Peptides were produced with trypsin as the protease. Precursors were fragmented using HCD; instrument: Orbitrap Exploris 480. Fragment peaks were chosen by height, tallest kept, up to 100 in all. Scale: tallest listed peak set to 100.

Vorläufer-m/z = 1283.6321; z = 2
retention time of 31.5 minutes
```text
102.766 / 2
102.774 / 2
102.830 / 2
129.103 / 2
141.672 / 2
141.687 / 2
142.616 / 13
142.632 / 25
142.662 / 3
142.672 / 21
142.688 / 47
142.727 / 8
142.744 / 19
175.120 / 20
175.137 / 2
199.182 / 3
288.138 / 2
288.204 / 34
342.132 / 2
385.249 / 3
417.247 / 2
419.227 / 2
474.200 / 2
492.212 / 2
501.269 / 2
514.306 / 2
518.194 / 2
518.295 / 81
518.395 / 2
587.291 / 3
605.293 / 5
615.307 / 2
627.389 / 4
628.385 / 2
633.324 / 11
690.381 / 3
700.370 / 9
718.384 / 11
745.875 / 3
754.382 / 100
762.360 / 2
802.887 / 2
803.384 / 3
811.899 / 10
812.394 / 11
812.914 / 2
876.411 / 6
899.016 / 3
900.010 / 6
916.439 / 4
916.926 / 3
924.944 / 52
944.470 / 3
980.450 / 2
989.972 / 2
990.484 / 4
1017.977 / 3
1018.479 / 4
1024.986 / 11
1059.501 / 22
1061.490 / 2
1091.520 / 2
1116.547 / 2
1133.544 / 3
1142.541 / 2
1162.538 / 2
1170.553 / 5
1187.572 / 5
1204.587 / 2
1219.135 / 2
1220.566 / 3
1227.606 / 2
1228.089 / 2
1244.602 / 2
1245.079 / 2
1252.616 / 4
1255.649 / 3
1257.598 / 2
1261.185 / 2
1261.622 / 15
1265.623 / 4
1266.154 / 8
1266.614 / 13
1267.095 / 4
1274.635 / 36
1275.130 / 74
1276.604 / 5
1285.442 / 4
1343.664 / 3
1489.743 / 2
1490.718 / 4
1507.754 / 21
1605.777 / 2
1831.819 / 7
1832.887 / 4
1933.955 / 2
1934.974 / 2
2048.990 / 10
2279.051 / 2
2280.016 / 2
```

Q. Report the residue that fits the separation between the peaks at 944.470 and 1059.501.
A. Observed difference: 115.031. Matching residue: aspartate (D). Residue mass: 115.027.

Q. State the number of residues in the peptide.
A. Its length is 23 residues.

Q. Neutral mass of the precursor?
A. The neutral mass is 2565.250 Da, from (m/z − 1.00728) × 2.

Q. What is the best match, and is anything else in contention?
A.
  ILGTFGEPEDFGVATRNEDTELR, very strong

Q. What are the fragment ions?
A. 175.120 = y1 | 199.182 = a2 | 288.204 = y2 | 342.132 = internal PED | 385.249 = b4 | 417.247 = y3 | 419.227 = internal LGTF | 501.269 = y4-NH3 | 514.306 = b5-H2O | 518.295 = y4 | 615.307 = y5-H2O | 633.324 = y5 | 690.381 = a7 | 700.370 = b7-H2O | 718.384 = b7 | 745.875 = y13-NH3 2+ | 754.382 = y13 2+ | 762.360 = y6 | 802.887 = y14-H2O 2+ | 803.384 = y14-NH3 2+ | 811.899 = y14 2+ | 812.394 = y14 2+ 13C | 876.411 = y7 | 916.439 = y16-NH3 2+ | 924.944 = y16 2+ | 944.470 = b9 | 980.450 = y17-H2O 2+ | 1017.977 = y18 2+ | 1018.479 = y18 2+ 13C | 1024.986 = b19 2+ | 1059.501 = b10 | 1091.520 = y19 2+ | 1116.547 = y9-NH3 | 1133.544 = y9 | 1170.553 = y21 2+ | 1187.572 = y10-NH3 | 1204.587 = y10 | 1274.635 = p-H2O 2+ | 1275.130 = p-NH3 2+ | 1343.664 = y12-NH3 | 1489.743 = y13-H2O | 1490.718 = y13-NH3 | 1507.754 = y13 | 1605.777 = y14-NH3 | 1933.955 = b18 | 1934.974 = b18 13C | 2048.990 = b19 | 2279.051 = b21

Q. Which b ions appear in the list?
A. b4, b7, b9, b10, b18, b19 and b21.